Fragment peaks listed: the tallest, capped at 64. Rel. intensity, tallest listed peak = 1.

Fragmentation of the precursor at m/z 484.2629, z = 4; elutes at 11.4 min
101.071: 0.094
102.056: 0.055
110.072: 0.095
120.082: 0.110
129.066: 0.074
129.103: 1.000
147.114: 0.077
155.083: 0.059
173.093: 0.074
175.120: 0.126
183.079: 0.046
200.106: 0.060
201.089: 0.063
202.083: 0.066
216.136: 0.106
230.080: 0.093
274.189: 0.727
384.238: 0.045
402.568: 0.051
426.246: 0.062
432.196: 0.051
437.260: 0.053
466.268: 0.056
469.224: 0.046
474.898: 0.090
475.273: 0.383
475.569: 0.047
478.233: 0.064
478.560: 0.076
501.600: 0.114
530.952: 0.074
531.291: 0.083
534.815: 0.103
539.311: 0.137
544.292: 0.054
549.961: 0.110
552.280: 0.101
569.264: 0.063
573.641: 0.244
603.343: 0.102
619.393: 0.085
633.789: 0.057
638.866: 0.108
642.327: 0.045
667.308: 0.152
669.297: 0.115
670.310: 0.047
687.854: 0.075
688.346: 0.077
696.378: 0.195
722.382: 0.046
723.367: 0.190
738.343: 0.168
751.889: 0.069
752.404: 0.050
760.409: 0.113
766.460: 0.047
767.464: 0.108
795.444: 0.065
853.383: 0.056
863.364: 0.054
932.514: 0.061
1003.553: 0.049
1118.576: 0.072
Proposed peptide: SKAGAQDAHEAIRPIDVR
Estimated probability: 0.99
Modified residues: none
Chemical formula: C81H136N28O27
Calculated mass: 1933.0130 Da
Mass error: +4.9 ppm
Cleavages seen: 10 of 17
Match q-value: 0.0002
Precursor neutral mass: 1933.022 Da
Order taken from the database: S1-K2, E10-D16
Assignments: 274.19 [y2], 573.64 [y16+++], 696.38 [y12++], 175.12 [y1], 760.41 [y13++], 549.96 [y15+++], 638.87 [y11++], 216.14 [b2], 534.82 [y9++], 603.34 [y10++], 110.07 [imm. H], 101.07 [imm. Q], 531.29 [y14+++ iso1], 530.95 [y14+++], 751.89 [y13-NH3++], 426.25 [y11+++], 200.11 [int(AGA)], 102.06 [imm. E], 402.57 [y10+++]

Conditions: Sample conditions: material: cells; genotype: wild type; treatment: electron donor: ethanol; dose: 20 mM; medium: sulfate basal medium with cobalt and vitamin B12; time: mid-exponential phase. Digestion of the proteins employed trypsin. For these measurements the instrument was Orbitrap Exploris 480 and fragmentation was done by HCD.